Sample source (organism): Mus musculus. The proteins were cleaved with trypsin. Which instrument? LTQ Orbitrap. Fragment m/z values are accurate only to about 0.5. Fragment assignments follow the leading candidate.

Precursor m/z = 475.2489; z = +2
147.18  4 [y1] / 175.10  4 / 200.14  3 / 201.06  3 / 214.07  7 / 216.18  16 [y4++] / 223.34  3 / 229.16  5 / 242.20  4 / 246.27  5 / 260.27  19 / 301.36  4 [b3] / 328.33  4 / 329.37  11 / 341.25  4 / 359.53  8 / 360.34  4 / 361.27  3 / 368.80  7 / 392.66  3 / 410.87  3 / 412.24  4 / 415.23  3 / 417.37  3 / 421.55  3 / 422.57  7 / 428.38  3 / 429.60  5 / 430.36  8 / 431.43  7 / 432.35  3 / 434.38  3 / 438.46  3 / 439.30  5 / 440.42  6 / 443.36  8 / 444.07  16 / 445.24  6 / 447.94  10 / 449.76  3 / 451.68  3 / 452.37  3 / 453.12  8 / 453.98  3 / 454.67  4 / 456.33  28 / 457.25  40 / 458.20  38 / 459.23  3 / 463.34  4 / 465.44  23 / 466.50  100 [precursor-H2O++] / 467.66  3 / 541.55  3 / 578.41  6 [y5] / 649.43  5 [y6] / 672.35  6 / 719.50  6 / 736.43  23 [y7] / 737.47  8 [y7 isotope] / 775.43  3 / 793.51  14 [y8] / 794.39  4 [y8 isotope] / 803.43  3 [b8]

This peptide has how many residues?
9 residues long.

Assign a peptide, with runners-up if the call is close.
[+57.0215]-VGSAM[+15.9949]VNAK (confidence 0.85)

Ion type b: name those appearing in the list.
b3 and b8.